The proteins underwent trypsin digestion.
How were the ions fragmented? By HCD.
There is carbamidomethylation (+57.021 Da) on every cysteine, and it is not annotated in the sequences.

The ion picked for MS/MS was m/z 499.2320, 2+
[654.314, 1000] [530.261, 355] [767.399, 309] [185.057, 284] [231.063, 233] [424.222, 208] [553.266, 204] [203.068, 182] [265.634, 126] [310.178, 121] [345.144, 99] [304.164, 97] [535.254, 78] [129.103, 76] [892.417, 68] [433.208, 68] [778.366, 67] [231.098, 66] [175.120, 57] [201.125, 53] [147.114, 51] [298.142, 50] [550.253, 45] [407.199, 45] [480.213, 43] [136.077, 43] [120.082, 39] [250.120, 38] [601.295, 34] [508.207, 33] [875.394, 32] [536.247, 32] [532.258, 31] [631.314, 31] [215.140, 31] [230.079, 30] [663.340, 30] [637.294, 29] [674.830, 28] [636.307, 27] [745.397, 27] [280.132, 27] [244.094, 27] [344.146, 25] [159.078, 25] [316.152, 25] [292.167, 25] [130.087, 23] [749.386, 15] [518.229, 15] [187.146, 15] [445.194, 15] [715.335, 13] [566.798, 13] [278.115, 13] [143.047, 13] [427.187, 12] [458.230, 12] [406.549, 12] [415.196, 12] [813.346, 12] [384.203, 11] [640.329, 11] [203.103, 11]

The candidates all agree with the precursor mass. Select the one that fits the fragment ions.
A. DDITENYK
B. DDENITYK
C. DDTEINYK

Choice A, DDITENYK.

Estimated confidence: 0.99
Assigned peaks:
m/z 147.114: y1
m/z 310.178: y2
m/z 424.222: y3
m/z 553.266: y4
m/z 654.314: y5
m/z 767.399: y6
m/z 384.203: y6++
m/z 231.063: b2
m/z 344.146: b3
m/z 445.194: b4
m/z 129.103: y1-H2O
m/z 130.087: y1-NH3
m/z 292.167: y2-H2O
m/z 407.199: y3-NH3
m/z 535.254: y4-H2O
m/z 636.307: y5-H2O
m/z 637.294: y5-NH3
m/z 749.386: y6-H2O
m/z 433.208: y7-NH3++
m/z 427.187: b4-H2O
m/z 203.068: a2
m/z 316.152: a3
m/z 187.146: int. IT-CO
m/z 203.103: int. TE-CO
m/z 215.140: int. IT
m/z 231.098: int. TE
m/z 244.094: int. EN
m/z 250.120: int. NY-CO
m/z 278.115: int. NY
m/z 345.144: int. TEN
m/z 458.230: int. ITEN
m/z 508.207: int. TENY
m/z 136.077: Imm-Y